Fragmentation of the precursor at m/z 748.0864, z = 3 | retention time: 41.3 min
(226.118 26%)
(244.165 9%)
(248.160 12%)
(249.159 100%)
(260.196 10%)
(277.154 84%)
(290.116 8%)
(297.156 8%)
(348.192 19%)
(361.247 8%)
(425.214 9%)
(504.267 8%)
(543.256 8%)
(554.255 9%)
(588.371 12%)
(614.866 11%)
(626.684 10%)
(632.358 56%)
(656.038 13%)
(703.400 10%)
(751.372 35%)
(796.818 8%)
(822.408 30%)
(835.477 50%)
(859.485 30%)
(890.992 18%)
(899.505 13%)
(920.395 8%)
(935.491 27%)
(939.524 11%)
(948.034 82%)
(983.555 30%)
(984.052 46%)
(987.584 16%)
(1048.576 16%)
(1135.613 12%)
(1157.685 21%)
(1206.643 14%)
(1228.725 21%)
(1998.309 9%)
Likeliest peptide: YLAPQAQELAGLKGVDVQLTK 99%
Modified residues: none | Formula: C101H168N26O31 | Mass error: +0.2 ppm | Matched intensity: 79% | Bonds covered: 13 of 20 | Protein match: Lon protease homolog, mitochondrial (PIM1, G0S8D7)
Ion assignments: 249.159 is a2 | 277.154 is b2 | 948.034 is y18++ | 632.358 is y18+++ | 835.477 is y16++ | 984.052 is y19++ M+1 | 859.485 is y8 | 983.555 is y19++ | 226.118 is internal PQ | 1157.685 is y11 | 1228.725 is y12 | 348.192 is b3 | 890.992 is y17-NH3++ | 987.584 is y9 | 1048.576 is b20++ | 656.038 is y19+++ | 899.505 is y17++ | 248.160 is y2 | 588.371 is y5 | 939.524 is y18-NH3++ | 614.866 is y12++ | 703.400 is y6 | 425.214 is internal PQAQ | 554.255 is internal PQAQE | 297.156 is internal APQ | 361.247 is y3

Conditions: The material is from Thermochaetoides thermophila. Sample conditions: material: purified mitochondrial complex I. Cleaved with trypsin. Instrument = Orbitrap Fusion Lumos; fragmentation = HCD.